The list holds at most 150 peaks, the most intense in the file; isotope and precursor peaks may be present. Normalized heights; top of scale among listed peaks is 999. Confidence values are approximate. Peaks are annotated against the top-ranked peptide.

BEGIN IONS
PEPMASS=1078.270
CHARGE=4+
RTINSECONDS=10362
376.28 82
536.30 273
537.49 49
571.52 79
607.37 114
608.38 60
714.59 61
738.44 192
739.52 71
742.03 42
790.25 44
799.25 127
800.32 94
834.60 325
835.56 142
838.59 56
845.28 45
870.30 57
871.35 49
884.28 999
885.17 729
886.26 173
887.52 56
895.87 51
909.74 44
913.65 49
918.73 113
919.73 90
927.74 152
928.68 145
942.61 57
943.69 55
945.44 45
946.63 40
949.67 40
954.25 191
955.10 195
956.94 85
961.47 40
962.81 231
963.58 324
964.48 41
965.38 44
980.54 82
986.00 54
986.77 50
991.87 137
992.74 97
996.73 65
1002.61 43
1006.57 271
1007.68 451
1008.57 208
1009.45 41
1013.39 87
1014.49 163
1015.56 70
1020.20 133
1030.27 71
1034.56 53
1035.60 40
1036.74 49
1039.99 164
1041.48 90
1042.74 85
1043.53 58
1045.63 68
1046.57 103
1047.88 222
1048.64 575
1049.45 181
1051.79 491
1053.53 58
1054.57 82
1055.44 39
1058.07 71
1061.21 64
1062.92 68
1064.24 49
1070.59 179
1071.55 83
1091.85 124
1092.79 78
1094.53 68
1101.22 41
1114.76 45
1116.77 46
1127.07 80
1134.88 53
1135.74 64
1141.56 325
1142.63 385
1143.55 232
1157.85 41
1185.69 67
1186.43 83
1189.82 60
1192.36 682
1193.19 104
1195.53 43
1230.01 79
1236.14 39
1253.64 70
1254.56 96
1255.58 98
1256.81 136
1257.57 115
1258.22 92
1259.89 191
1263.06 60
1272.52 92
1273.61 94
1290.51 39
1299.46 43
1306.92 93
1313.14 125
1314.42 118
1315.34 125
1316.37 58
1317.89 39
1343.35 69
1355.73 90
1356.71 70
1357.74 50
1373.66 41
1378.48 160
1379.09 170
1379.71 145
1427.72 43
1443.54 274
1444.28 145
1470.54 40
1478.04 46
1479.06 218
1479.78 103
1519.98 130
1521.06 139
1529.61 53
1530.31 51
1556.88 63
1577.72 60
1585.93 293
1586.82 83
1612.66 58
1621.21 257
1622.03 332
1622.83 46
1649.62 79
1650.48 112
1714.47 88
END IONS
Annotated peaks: y1 +K[TMT6plex] (376.28), y2 +C[Carbamidomethyl] (536.30), y3 +A (607.37), y4 +M (738.44), y6 +QM[Oxidation] (1013.39), y8 +AG (1141.56), y9 +L (1254.56), y10 +T (1355.73), y23^2 (1272.52), y28^2 (1556.88), b8 (942.61), b13^2 (799.25), b14^2 +A (834.60), b15^2 +V (884.28), b16^2 +S (927.74), b20^2 (1091.85), b22^2 +SN (1192.36), b23^2 +E (1256.81), b24^2 +D (1314.42), b26^2 +GA (1378.48), y7 or b9 (1070.59), y29^2 or b31^2 (1621.21), y2+i (537.49), y3+i (608.38), y4+i (739.52), y10+i (1356.71)
Putative IDs:
#1 [TMT6plex]-DAEALAAAQQHFNAVSAGLSSNEDGAEATLAGQM[Oxidation]MAC[Carbamidomethyl]K[TMT6plex]	90%
#2 [TMT6plex]-DAEALAAAQQHFNAVSAGLSSNEDGAEATLAGQMM[Oxidation]AC[Carbamidomethyl]K[TMT6plex]	10%
The peaks do not settle the modification site.
Protein match: Structural maintenance of chromosomes protein 2 (SMC2, O95347)
Taxon: Homo sapiens
Measured neutral mass: 4309.051 Da
Order not shown by the fragments: D1-A8, H11-N13, A17-S20, S21-N22, G25-A26, E27-A28, A31-G32, Q33-M34

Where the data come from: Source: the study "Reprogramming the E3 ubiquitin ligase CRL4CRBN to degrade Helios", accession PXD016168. The specimen is from Homo sapiens. Recorded for this sample: run type: fraction series; strain: Jurkat; material: cells; health: T-cell acute lymphoblastic leukemia cell line; time: 4 hours; tmt channels: vehicle (DMSO) x3, ALV1 1 µM, ALV2 1 µM; fraction: 10. The peptides result from digestion with trypsin. Run on Orbitrap Fusion Lumos, fragmented with CID. Fragment masses are of low resolution, good to about 0.5 m/z.